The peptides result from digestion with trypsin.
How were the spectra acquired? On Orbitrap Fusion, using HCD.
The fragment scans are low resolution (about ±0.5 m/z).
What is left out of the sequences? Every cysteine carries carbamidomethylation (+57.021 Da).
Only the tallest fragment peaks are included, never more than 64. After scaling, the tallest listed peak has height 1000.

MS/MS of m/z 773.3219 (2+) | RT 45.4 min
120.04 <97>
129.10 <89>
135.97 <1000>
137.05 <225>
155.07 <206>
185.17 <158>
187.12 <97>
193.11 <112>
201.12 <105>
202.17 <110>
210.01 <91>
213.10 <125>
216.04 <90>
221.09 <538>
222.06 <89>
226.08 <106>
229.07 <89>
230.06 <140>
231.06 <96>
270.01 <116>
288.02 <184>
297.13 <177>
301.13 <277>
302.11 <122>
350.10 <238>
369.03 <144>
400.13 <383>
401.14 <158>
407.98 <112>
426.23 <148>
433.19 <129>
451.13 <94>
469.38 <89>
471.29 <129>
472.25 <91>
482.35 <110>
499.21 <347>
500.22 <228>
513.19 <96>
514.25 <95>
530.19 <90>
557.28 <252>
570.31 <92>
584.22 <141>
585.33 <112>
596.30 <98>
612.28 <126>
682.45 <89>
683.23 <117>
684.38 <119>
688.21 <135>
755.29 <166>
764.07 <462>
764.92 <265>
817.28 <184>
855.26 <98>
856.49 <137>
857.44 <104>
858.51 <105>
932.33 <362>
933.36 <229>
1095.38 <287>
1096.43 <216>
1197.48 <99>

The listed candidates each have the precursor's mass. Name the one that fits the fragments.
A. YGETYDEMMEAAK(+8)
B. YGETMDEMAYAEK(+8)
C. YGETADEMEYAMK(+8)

Selected: A, YGETYDEMMEAAK(+8). Matched b and y ions per candidate: 13 for A, 6 for B and 6 for C.

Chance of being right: 99%
Peak assignments: y1 = 155.07; y2 = 226.08; y3 = 297.13; y4 = 426.23; y5 = 557.28; y6 = 688.21; y7 = 817.28; y8 = 932.33; y9 = 1095.38; b2 = 221.09; b3 = 350.10; b4 = 451.13; y7-H2O++ = 400.13; b4-H2O = 433.19; a2 = 193.11; parent-H2O++ = 764.07; y8 isotope = 933.36; y9 isotope = 1096.43